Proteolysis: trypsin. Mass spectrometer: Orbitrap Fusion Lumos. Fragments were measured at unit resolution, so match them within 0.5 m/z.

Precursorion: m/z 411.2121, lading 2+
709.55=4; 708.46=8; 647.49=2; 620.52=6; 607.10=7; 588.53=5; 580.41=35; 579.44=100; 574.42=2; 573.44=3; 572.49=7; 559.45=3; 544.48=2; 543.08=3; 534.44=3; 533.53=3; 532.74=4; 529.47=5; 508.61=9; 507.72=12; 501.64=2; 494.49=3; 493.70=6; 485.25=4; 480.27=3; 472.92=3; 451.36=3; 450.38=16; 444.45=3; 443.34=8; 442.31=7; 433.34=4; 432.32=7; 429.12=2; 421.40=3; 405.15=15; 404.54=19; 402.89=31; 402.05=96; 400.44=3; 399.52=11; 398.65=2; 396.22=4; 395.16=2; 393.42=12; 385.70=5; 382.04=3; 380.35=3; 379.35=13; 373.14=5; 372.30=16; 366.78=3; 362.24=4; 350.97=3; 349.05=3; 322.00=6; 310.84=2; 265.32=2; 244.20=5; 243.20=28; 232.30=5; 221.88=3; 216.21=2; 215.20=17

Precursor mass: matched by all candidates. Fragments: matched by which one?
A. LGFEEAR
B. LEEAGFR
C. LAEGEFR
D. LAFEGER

The answer is B, LEEAGFR. Per candidate, the matched b and y ions number 2 for A, 9 for B, 5 for C and 2 for D.

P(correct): 0.99
Annotated peaks: 215.20 (a2), 243.20 (b2), 372.30 (b3), 373.14 (b3 13C), 379.35 (y3), 380.35 (y3 13C), 402.05 (prec-H2O²⁺), 443.34 (b4), 444.45 (b4 13C), 450.38 (y4), 451.36 (y4 13C), 579.44 (y5), 580.41 (y5 13C), 647.49 (b6), 708.46 (y6), 709.55 (y6 13C)